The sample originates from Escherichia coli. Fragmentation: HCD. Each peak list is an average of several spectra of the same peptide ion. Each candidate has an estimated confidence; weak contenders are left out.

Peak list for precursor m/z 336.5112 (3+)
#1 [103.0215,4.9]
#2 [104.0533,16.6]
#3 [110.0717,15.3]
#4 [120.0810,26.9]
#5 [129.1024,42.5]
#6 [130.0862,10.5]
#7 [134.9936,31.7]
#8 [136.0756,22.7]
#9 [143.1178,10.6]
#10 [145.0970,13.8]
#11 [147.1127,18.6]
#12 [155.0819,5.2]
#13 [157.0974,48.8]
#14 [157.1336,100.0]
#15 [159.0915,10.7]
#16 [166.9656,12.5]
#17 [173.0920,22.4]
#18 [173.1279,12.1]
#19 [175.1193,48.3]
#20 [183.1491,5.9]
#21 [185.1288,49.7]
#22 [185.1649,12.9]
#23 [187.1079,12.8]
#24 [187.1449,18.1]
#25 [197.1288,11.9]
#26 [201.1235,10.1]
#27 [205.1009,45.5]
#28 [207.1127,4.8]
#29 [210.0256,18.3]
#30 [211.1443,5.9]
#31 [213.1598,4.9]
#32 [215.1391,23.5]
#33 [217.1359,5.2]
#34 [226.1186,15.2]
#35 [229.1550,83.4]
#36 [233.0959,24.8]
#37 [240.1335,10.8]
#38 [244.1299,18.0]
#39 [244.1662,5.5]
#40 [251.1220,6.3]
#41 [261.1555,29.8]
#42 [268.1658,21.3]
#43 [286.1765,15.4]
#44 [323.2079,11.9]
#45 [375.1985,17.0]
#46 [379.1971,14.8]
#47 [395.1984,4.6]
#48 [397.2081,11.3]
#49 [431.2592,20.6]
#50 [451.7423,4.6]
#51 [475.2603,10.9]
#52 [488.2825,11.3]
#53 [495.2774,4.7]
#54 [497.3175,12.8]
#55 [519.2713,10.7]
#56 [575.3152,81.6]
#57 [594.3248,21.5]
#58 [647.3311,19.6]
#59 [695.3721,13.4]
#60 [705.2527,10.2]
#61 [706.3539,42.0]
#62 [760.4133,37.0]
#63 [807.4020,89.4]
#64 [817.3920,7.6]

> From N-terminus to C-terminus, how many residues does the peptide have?
It has 9 residues.

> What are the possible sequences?
ALTM[+15.9949]SLAER
Match confidence: confident

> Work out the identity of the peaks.
104.0533 -> immonium M | 157.1336 -> a2 | 175.1193 -> y1 | 185.1288 -> b2 | 268.1658 -> b3-H2O | 286.1765 -> b3 | 375.1985 -> y3 | 488.2825 -> y4 | 575.3152 -> y5